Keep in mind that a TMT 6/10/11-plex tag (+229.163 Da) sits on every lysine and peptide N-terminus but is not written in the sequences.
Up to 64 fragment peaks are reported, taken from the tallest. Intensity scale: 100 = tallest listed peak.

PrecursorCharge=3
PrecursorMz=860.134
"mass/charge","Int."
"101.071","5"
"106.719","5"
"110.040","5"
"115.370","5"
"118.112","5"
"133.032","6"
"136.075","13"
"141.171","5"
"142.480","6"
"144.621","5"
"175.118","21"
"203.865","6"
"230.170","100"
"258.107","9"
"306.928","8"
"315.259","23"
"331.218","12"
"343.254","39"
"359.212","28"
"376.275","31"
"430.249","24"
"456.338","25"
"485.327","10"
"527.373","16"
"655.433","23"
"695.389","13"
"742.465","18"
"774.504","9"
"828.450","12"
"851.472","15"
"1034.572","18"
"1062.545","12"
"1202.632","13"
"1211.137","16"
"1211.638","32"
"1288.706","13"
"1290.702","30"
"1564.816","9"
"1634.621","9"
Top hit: LLAQSYEQQQEQEKLER
How sure: firm, 99%
Modifications: only the fixed ones
Chemical formula: C106[13C]8H186N28[15N]2O37
Intensity explained: 57%
Cleavages seen: 9 of 16
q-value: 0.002
Neutral mass: 2577.380 Da
Residues the ladder does not order: Y6-E7, Q10-E13, K14-E16
Assignments: 101.07: immonium Q; 136.08: immonium Y; 175.12: y1; 230.17: tag ion; 258.11: internal-EQ; 315.26: a1; 343.25: b1; 456.34: b2; 527.37: b3; 655.43: b4; 742.47: b5; 774.50: y4; 1034.57: b7; 1202.63: b16 2+; 1288.71: y8; 1290.70: b9

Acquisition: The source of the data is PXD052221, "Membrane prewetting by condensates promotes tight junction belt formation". Taxonomy: Canis lupus familiaris. APEX2 biotin-phenol labelling, SP3 digestion with trypsin, TMT10plex labelling, high-pH fractionation into 6 fractions, nanoLC on Orbitrap Fusion Lumos, data-dependent acquisition. The sample: strain: MDCK-II. Digest: trypsin. Acquisition instrument: Orbitrap Fusion Lumos.